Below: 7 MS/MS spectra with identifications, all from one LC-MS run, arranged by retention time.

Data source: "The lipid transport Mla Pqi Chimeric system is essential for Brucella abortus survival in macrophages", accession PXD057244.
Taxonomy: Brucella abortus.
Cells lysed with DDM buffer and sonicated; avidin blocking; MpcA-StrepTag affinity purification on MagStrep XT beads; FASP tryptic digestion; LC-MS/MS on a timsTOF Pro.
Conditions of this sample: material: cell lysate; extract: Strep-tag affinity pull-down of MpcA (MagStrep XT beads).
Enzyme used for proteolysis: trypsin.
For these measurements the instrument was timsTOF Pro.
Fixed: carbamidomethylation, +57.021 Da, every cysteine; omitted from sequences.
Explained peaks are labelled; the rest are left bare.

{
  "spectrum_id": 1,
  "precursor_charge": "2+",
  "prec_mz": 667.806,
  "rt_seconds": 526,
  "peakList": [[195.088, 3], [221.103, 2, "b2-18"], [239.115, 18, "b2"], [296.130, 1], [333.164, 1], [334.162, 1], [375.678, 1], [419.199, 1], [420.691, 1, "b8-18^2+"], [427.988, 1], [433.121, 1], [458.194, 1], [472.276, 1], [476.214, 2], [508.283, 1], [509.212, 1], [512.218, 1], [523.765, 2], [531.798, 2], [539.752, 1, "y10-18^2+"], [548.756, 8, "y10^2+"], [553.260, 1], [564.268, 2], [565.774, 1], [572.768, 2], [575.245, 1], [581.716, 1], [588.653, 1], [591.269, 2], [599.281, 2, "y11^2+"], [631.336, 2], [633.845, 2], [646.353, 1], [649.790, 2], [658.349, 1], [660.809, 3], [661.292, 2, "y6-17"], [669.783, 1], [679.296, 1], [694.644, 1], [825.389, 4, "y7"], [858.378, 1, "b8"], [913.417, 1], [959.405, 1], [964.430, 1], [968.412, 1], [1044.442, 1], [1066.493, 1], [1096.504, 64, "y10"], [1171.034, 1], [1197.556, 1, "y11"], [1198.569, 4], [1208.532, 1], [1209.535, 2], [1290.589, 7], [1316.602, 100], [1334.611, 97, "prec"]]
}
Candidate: HTPSSFNSQSSR
Chance of being right: 0.90
Elemental formula: C54H83N19O21 | Share of listed intensity explained: 54% | Observed mass: 1333.597 Da | Residues whose order the peaks leave open: P3-S5, F6-S8, Q9-R12

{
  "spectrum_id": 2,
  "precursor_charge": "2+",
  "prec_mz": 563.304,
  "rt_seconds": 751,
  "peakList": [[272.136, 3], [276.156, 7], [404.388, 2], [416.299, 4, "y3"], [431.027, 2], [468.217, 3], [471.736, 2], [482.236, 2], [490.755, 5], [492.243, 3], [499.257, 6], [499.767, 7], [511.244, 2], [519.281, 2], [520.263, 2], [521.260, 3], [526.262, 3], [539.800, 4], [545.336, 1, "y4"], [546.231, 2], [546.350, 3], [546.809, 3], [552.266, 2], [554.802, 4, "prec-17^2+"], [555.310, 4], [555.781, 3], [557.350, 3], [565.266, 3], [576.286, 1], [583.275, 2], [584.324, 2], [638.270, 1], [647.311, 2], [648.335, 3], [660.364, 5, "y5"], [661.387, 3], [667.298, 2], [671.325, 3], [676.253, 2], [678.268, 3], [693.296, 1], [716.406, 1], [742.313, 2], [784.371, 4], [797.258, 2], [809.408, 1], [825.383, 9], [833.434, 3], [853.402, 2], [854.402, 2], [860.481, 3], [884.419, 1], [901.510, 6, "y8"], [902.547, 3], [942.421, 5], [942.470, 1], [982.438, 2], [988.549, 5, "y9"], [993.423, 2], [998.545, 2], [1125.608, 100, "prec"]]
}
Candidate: HSGALDEIRK
Chance of being right: 0.90
Elemental formula: C47H80N16O16 | Share of listed intensity explained: 45% | Observed mass: 1124.593 Da | Residues whose order the peaks leave open: G3-L5, I8-K10

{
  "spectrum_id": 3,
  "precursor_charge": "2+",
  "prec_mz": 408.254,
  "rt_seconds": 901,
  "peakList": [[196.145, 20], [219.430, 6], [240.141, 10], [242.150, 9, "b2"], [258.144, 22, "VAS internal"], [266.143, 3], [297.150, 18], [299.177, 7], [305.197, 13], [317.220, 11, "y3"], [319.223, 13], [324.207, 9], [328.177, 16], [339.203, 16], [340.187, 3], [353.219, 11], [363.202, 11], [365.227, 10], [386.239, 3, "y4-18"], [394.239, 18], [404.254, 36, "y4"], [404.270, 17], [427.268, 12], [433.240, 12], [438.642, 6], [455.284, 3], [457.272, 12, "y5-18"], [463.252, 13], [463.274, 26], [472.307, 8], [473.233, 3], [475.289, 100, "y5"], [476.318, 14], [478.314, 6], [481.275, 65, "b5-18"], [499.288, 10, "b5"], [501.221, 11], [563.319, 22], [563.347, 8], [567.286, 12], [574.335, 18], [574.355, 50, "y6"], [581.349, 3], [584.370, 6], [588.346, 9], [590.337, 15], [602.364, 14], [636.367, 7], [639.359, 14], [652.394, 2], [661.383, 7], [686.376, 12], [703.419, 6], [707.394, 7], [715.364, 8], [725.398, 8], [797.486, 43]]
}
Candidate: QIVASVAK
Chance of being right: 0.95
Elemental formula: C36H66N10O11 | Share of listed intensity explained: 37% | Observed mass: 814.493 Da | Residues whose order the peaks leave open: Q1-I2, V6-K8

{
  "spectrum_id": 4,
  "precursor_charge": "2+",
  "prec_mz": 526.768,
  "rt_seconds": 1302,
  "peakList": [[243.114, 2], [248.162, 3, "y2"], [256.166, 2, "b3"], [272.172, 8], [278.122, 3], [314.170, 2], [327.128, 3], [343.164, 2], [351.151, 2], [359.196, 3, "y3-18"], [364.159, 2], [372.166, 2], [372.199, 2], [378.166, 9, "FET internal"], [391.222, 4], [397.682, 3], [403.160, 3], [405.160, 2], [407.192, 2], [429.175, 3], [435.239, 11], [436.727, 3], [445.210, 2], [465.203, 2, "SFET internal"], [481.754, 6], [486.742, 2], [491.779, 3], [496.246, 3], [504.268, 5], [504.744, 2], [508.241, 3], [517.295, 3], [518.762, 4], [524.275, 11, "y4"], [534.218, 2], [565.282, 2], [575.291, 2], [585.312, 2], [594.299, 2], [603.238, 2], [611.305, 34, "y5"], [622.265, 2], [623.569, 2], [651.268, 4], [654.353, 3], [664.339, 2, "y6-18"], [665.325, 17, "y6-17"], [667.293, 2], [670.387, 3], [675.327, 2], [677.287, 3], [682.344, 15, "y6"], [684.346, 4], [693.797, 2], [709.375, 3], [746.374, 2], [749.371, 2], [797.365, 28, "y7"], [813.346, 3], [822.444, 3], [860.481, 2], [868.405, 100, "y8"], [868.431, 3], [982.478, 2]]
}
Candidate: ALADASFETK
Chance of being right: 0.99
Elemental formula: C46H73N11O17 | Share of listed intensity explained: 59% | Observed mass: 1051.521 Da | Residues whose order the peaks leave open: A1-L2, F7-E8, T9-K10

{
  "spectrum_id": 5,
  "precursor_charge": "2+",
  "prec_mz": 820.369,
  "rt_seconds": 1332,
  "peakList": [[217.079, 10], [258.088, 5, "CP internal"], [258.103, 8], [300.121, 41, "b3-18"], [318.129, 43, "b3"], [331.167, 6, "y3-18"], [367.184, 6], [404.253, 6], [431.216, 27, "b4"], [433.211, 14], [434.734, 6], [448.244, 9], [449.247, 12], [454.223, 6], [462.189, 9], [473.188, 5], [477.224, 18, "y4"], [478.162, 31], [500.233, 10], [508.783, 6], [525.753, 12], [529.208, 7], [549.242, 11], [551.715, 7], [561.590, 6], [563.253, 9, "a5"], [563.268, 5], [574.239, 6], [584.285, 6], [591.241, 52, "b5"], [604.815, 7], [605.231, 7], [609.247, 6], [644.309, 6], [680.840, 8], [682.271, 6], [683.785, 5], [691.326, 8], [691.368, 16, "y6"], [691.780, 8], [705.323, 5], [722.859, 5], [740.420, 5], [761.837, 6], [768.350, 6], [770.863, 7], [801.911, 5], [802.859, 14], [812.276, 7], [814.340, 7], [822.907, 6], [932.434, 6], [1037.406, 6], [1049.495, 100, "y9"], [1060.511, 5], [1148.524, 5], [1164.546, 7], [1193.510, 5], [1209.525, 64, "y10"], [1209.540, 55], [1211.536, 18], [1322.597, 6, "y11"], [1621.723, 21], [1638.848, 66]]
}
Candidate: TSEICPTCTLQSDK
Chance of being right: 0.90
Elemental formula: C65H110N18O27S2 | Share of listed intensity explained: 42% | Observed mass: 1638.723 Da | Residues whose order the peaks leave open: T1-E3, P6-C8, T9-L10, Q11-K14

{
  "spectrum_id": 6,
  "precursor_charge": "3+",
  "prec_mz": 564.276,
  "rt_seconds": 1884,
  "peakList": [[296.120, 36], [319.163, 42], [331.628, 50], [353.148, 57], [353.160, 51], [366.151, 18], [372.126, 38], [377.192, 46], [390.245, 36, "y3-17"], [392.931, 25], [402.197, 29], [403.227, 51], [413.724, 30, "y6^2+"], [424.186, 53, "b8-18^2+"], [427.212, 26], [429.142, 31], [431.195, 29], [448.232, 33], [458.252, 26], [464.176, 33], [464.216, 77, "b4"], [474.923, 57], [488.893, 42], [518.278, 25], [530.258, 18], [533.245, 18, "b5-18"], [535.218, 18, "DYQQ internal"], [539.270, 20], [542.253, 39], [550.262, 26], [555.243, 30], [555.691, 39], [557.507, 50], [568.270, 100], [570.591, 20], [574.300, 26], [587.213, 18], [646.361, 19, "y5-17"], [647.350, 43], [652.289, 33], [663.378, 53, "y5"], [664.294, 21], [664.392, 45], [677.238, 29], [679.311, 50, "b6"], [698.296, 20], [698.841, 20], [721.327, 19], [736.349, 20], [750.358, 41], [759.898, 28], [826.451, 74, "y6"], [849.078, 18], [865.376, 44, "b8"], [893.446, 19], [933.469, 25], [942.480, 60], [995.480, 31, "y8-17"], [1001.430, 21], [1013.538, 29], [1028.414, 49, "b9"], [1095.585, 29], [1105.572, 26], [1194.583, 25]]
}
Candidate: DKGYSQADYQQFLK
Chance of being right: 0.90
Elemental formula: C76H111N19O25 | Share of listed intensity explained: 24% | Observed mass: 1689.806 Da | Residues whose order the peaks leave open: D1-Y4, S5-Q6, A7-D8, Q10-K14

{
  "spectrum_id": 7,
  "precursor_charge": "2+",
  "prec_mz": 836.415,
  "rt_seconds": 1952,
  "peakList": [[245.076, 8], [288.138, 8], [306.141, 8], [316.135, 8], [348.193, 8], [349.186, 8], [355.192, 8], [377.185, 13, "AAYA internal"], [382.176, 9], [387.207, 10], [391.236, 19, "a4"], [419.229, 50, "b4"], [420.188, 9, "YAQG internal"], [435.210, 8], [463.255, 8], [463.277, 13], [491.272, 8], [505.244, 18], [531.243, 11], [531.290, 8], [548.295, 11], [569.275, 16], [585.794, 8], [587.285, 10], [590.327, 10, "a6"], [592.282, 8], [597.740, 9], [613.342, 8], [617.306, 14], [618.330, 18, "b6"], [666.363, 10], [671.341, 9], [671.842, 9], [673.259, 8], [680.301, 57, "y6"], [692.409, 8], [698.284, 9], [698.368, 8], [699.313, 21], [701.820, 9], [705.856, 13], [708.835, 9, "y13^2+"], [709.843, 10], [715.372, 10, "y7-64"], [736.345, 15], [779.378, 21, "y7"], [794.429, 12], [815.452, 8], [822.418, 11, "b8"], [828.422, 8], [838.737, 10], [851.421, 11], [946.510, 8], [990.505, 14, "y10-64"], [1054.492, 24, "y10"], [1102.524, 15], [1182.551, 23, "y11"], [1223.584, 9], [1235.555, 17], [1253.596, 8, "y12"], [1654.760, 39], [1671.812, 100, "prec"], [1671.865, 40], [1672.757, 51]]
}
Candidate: IAAYAQGFAVM(+15.99)EAASR
Chance of being right: 0.90
Elemental formula: C73H114N20O23S | Share of listed intensity explained: 40% | Observed mass: 1670.815 Da | Residues whose order the peaks leave open: I1-A3, G7-F8, M11-R16